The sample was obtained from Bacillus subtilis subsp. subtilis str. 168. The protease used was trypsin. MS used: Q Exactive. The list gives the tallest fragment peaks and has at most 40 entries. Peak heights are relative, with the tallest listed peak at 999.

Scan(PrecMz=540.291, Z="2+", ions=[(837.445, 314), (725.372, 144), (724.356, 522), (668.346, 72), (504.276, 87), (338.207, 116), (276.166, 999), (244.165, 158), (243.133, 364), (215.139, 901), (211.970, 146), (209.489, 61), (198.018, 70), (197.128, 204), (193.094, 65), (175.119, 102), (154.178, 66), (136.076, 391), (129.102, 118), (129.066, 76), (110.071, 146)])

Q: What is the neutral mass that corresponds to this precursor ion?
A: 1078.567 Da = 2 × (m/z − 1.00728).

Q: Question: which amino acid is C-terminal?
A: R (arginine).

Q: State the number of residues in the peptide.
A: Number of residues: 9.

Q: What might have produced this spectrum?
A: ELLGYLDTR
Reliability: 99%
Not ruled out: nothing close

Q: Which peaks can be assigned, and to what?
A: 175.119 (y1), 276.166 (y2), 504.276 (y4), 724.356 (y6), 837.445 (y7), 243.133 (b2), 338.207 (b3-H2O), 215.139 (a2), 136.076 (imm Y)

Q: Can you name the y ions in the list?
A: y1, y2, y4, y6 and y7.

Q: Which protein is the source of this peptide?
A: Uncharacterized protein YbfF (ybfF, O31446), residues 183 to 191.

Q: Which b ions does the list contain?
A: b2.